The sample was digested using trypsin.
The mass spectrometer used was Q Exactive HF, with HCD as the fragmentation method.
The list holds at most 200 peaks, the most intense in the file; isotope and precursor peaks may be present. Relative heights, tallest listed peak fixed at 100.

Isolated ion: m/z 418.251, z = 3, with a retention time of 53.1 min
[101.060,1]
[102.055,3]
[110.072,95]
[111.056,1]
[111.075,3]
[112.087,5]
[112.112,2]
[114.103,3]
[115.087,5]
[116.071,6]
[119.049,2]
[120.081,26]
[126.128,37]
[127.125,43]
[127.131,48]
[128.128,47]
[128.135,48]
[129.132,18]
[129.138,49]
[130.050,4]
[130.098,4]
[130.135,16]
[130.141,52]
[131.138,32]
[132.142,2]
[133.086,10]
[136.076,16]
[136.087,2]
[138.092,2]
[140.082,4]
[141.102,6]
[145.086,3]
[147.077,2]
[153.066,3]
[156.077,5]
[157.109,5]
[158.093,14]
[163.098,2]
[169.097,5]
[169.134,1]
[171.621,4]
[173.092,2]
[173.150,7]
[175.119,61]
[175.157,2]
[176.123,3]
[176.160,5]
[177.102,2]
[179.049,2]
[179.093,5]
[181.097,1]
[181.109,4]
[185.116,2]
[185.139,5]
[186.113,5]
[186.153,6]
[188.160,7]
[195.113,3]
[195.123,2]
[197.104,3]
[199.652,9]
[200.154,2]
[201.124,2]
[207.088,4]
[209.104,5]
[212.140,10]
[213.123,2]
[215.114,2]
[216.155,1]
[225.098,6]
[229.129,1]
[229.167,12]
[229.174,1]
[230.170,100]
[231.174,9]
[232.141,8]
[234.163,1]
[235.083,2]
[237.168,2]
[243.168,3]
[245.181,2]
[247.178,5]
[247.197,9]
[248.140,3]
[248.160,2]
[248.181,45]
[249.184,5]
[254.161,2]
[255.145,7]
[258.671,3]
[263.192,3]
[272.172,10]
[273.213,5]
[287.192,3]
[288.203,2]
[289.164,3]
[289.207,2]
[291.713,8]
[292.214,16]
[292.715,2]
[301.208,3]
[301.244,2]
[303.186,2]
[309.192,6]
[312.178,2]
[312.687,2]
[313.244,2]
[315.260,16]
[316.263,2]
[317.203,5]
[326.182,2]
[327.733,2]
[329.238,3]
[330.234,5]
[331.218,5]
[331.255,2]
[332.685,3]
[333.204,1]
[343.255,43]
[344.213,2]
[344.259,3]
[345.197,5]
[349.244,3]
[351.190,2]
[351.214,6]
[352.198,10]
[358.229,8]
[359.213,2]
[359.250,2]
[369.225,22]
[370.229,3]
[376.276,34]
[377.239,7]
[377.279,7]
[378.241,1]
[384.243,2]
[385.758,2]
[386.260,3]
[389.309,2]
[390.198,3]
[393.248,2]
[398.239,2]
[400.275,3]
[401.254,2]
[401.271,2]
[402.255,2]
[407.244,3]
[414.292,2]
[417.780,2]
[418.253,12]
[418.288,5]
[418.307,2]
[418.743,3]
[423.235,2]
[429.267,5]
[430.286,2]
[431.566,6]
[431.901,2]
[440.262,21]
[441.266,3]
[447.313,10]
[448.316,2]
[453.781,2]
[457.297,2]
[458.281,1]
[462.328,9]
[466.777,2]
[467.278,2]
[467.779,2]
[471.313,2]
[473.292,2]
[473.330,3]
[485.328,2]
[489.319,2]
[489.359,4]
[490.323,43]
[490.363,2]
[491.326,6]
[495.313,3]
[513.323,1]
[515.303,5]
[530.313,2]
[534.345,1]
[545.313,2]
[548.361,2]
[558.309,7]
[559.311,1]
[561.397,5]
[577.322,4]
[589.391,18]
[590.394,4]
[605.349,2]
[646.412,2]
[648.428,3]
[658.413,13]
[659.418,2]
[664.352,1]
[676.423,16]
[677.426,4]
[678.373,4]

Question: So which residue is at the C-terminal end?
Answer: Arginine, R.

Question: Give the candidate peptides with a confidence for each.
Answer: (tmt)-LFVSHAPPR [confident, 99%]

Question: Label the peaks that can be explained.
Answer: H immonium at 110.072, H immonium 13C at 111.075, R-NH3 immonium at 112.087, F immonium at 120.081, reporter at 126.128, reporter at 127.125, reporter at 127.131, reporter at 128.128, reporter at 128.135, reporter at 129.132, reporter at 129.138, reporter at 130.135, reporter at 130.141, reporter at 131.138, reporter 13C at 132.142, int. AP-CO at 141.102, y(1)-H2O at 157.109, y(1)-NH3 at 158.093, int. AP at 169.097, y(1) at 175.119, y(1) 13C at 176.123, int. HA-CO at 181.109, y(3)++ at 185.116, int. PP at 195.113, int. SH-CO at 197.104, int. SH-H2O at 207.088, int. HA at 209.104, int. SH at 225.098, intact tag at 230.170, intact tag 13C at 231.174, y(2)-H2O at 254.161, y(2)-NH3 at 255.145, y(2) at 272.172, y(5)++ at 289.164, a(1) at 315.260, a(1) 13C at 316.263, b(1) at 343.255, b(1) 13C at 344.259, y(3)-H2O at 351.214, y(3)-NH3 at 352.198, y(3) at 369.225, y(3) 13C at 370.229, b(5)-H2O++ at 398.239, b(5)++ at 407.244, prec+++ at 418.253, y(4)-NH3 at 423.235, y(4) at 440.262, y(4) 13C at 441.266, a(2) at 462.328, b(2) at 490.323, b(2) 13C at 491.326, a(3) at 561.397, y(5) at 577.322, b(3) at 589.391, b(3) 13C at 590.394, a(4) at 648.428, b(4)-H2O at 658.413, b(4)-H2O 13C at 659.418, y(6) at 664.352, b(4) at 676.423, b(4) 13C at 677.426

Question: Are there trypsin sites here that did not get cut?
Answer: Zero.

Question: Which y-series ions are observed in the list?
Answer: y1, y2, y3, y4, y5 and y6.

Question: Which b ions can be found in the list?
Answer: b1, b2, b3, b4 and b5.